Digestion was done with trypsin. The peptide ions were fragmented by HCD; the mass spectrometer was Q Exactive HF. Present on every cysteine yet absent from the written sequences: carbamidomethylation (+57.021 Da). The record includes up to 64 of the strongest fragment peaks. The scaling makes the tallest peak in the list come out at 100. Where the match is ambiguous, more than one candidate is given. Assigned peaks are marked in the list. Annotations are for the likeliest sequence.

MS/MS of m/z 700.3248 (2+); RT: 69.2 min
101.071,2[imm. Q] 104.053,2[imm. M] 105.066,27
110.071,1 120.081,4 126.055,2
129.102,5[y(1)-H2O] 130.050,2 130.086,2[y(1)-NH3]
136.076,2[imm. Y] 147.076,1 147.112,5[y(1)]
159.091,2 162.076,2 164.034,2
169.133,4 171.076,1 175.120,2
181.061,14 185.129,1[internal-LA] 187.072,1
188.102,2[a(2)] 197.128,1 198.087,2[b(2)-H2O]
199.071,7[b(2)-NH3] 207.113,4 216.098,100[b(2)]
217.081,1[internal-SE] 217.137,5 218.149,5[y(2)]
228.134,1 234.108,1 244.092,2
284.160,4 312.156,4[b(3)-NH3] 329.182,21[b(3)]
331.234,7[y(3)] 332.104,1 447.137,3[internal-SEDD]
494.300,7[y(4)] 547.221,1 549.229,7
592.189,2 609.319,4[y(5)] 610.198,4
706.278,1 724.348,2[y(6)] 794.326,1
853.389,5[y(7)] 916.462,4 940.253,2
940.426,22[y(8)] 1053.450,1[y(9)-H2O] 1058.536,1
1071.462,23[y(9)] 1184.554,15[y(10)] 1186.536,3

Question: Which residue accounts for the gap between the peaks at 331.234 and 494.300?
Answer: The difference is 163.066, which corresponds to tyrosine (Y), residue mass 163.063.

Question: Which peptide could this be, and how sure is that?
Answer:
- SQIMSEDDYLAK - 0.99

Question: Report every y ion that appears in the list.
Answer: y1, y2, y3, y4, y5, y6, y7, y8, y9 and y10.

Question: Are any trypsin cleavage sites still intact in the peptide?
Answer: It has none.

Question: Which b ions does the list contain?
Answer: b2 and b3.